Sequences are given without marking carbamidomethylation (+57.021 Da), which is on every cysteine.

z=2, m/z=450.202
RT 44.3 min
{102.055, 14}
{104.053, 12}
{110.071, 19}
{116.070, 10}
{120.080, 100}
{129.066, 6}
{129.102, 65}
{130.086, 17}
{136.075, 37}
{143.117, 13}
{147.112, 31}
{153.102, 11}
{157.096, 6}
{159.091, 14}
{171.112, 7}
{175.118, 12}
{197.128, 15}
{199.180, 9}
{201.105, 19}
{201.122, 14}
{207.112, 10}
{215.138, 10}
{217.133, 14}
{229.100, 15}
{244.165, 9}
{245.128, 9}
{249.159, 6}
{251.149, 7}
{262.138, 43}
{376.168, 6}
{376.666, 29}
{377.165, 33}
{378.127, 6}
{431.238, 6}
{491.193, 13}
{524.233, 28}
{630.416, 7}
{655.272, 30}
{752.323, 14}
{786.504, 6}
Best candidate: FPMFN[Deamidated]DK (confidence 0.99)
Matched intensity: 66%; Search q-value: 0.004; Protein match: Skeletal aspartic acid-rich protein 2-like isoform X1 (LOC116300756, A0A6P8IFK8); Location: 261-267; Order not fixed by the main ion series: none
Explained peaks: 147.112: y1 | 262.138: y2 | 377.165: y3 | 524.233: y4 | 655.272: y5 | 752.323: y6 | 376.666: y6²⁺ | 245.128: b2 | 376.168: b3 | 129.102: y1-H2O | 130.086: y1-NH3 | 217.133: a2 | 201.105: int PM-CO | 229.100: int PM | 378.127: int FN[Deamidated]D | 491.193: int PMFN[Deamidated] | 104.053: imm. M | 120.080: imm. F

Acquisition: Source species: Actinia fragacea. Sample conditions: extract: SDT buffer protein extract, trypsin digest. Digestion protease: trypsin. Which instrument and fragmentation? Q Exactive HF and HCD.